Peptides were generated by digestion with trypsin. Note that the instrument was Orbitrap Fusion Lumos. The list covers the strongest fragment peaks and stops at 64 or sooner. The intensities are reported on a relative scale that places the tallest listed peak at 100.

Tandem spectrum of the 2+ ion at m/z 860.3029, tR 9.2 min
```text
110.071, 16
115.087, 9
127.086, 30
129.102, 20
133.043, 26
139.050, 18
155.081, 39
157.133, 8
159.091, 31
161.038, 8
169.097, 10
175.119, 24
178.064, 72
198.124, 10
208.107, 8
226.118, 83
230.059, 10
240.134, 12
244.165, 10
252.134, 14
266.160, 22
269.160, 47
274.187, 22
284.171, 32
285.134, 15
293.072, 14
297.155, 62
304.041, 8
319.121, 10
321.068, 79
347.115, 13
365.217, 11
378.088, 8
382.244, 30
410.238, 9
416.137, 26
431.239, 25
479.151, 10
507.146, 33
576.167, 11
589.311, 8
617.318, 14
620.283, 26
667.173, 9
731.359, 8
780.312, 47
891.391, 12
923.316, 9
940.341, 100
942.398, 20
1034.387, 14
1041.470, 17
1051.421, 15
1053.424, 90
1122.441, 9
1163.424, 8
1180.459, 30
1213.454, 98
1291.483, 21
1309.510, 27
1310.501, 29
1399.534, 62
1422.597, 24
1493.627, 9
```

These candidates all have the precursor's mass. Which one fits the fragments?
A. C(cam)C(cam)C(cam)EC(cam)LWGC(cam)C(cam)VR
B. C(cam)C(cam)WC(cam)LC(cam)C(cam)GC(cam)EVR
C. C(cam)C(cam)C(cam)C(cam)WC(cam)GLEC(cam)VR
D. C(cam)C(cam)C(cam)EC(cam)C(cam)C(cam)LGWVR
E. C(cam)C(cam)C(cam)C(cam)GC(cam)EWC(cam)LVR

It's B: C(cam)C(cam)WC(cam)LC(cam)C(cam)GC(cam)EVR. Number of matched b and y ions: 4 for A, 11 for B, 4 for C, 4 for D and 4 for E.

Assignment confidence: confident, 99%
Assignments:
- 175.12: y1
- 274.19: y2
- 620.28: y5
- 780.31: y6
- 940.34: y7
- 1053.42: y8
- 1213.45: y9
- 1399.53: y10
- 321.07: b2
- 507.15: b3
- 667.17: b4
- 923.32: y7-NH3
- 133.04: a1
- 293.07: a2
- 479.15: a3
- 319.12: int C(cam)W-CO
- 347.12: int C(cam)W
- 378.09: int C(cam)C(cam)G
- 159.09: Imm-W